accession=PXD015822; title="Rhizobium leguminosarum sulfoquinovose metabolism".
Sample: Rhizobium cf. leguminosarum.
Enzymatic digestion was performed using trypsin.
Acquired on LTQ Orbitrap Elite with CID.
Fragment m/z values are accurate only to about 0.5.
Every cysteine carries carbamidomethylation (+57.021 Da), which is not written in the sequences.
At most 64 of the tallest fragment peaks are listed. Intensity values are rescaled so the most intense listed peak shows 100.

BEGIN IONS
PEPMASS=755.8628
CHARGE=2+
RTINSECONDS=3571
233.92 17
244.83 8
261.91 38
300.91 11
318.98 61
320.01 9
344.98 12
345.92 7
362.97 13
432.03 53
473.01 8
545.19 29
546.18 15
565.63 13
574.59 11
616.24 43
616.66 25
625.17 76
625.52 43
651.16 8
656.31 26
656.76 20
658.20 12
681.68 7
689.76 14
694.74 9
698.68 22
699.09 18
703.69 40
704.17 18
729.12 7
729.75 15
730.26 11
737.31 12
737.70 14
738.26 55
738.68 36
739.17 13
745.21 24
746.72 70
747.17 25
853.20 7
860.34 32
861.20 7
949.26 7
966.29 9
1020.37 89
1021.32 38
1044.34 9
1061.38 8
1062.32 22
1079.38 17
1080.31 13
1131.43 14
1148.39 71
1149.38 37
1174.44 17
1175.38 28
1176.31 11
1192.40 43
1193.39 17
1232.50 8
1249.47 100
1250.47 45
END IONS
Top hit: NFTQCDSLLIGDK
Assignment confidence: 0.99
PTMs: only the fixed ones
Molecular formula: C64H103N17O23S
Theoretical neutral mass: 1509.7133 Da
Precursor error: -1.5 ppm
Intensity explained: 67%
Bond coverage: 10 of 12
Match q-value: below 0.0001
Peak identities: y3 at 318.98, y4 at 432.03, y5 at 545.19, y6 at 658.20, y7 at 745.21, y8 at 860.34, y9 at 1020.37, y10 at 1148.39, y10++ at 574.59, y11 at 1249.47, y11++ at 625.17, y12++ at 698.68, b3 at 362.97, b5 at 651.16, b7 at 853.20, b8 at 966.29, b9 at 1079.38, b10 at 1192.40, y3-H2O at 300.91, b3-H2O at 344.98, b4-H2O at 473.01, b8-NH3 at 949.26, b9-H2O at 1061.38, b9-NH3 at 1062.32, b10-H2O at 1174.44, b10-NH3 at 1175.38, a2 at 233.92, b2 or y2 at 261.91, parent-H2O++ at 746.72, y8 M+1 at 861.20, y9 M+1 at 1021.32, b9 M+1 at 1080.31, y10 M+1 at 1149.38, b10-NH3 M+1 at 1176.31, b10 M+1 at 1193.39, y11 M+1 at 1250.47